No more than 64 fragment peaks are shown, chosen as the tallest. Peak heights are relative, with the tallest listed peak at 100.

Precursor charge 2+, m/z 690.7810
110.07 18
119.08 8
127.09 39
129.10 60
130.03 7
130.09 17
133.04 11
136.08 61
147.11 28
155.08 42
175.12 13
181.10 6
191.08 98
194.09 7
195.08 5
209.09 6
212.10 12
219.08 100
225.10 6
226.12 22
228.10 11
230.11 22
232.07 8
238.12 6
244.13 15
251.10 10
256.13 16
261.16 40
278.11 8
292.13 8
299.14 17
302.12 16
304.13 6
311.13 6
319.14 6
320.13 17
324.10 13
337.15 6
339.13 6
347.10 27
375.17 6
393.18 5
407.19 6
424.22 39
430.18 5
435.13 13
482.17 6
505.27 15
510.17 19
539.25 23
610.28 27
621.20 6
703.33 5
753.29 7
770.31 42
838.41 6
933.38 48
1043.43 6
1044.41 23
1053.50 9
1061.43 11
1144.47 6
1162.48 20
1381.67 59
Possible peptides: {"M[Oxidation]ATQYC[Carbamidomethyl]ADYNK": "99%"}
Modified residues: oxidation on M1 and carbamidomethylation on C6
Monoisotopic mass: 1379.5486 Da
Precursor mass error: -0.8 ppm
Share of listed intensity explained: 73%
Bonds covered: 9 of 10
Protein match: MICOS complex subunit MIC60 (LOC118270324, A0A9R0D698)
Residues: 224-234
Species: Spodoptera frugiperda
Order not fixed by the main ion series: M1-A2
Matched peaks: y1-H2O at 129.10, y1-NH3 at 130.09, imm(C(cam)) at 133.04, imm(Y) at 136.08, y1 at 147.11, b2-CH4SO at 155.08, a2 at 191.08, internal TQ-H2O at 212.10, b2 at 219.08, internal TQ at 230.11, internal C[Carbamidomethyl]A at 232.07, y2-NH3 at 244.13, b3-CH4SO at 256.13, y2 at 261.16, internal YN at 278.11, internal QY at 292.13, b3-H2O at 302.12, b3 at 320.13, internal YC[Carbamidomethyl] at 324.10, internal C[Carbamidomethyl]AD at 347.10, internal TQY-H2O at 375.17, internal TQY at 393.18, y3-NH3 at 407.19, y3 at 424.22, b4-H2O at 430.18, internal YC[Carbamidomethyl]AD at 510.17, y4 at 539.25, y5 at 610.28, y6-NH3 at 753.29, y6 at 770.31, y7 at 933.38, y8-H2O at 1043.43, y8-NH3 at 1044.41, y8 at 1061.43, y9-H2O at 1144.47, y9 at 1162.48

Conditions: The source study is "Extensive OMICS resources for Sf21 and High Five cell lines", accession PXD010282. Species listed for the study: Spodoptera frugiperda and Trichoplusia ni. Sample conditions: strain: Sf21; material: cells; extract: tryptic peptides, high pH reversed-phase prefractionated; method: MaxQuant Andromeda peak list, HCD FTMS. For digestion, trypsin was used. Charge deconvolution was applied to those fragments whose charge was readable.